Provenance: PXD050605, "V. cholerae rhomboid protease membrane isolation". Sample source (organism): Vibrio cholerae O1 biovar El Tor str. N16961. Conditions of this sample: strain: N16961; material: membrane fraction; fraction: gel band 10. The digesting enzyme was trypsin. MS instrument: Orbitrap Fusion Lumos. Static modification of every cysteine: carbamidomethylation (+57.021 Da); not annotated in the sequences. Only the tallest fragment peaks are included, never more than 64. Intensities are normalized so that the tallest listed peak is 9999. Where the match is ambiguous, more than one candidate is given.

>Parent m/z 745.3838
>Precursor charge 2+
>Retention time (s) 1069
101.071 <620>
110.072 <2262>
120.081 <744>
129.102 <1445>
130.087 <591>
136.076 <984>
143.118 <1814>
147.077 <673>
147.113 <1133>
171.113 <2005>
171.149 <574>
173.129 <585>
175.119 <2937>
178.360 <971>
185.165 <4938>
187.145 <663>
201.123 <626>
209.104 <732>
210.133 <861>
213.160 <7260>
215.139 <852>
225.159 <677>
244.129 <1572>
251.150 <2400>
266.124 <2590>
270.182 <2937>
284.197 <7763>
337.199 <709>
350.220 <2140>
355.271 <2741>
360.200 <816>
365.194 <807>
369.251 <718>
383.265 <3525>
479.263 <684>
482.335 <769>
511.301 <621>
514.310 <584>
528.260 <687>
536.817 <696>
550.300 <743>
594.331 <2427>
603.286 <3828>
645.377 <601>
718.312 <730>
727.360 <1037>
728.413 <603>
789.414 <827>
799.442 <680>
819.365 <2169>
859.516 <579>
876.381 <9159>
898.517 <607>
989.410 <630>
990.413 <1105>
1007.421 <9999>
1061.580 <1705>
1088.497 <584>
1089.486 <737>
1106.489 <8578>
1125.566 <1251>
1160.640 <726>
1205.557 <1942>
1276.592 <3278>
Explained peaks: 1007.421 = y9, 876.381 = y8, 1106.489 = y10, 284.197 = b3, 213.160 = b2, 185.165 = a2, 603.286 = y5, 383.265 = b4, 1276.592 = y12, 175.119 = y1, 270.182 = int VAV, 355.271 = a4, 819.365 = y7, 171.113 = int VA, 1205.557 = y11, 143.118 = int VA-CO, 990.413 = y9-H2O isotope, 360.200 = y3, 482.335 = b5, 718.312 = y6, 369.251 = int VAVV, 989.410 = y9-H2O
Possible identities:
  LVAVVMGTDNENAR selected as M+1, fairly high
Theoretical neutral mass: 1487.7402 Da | Intensity explained: 66% | Bonds covered: 10 of 13 | Order not shown by the fragments: L1-V2, N10-E11, N12-A13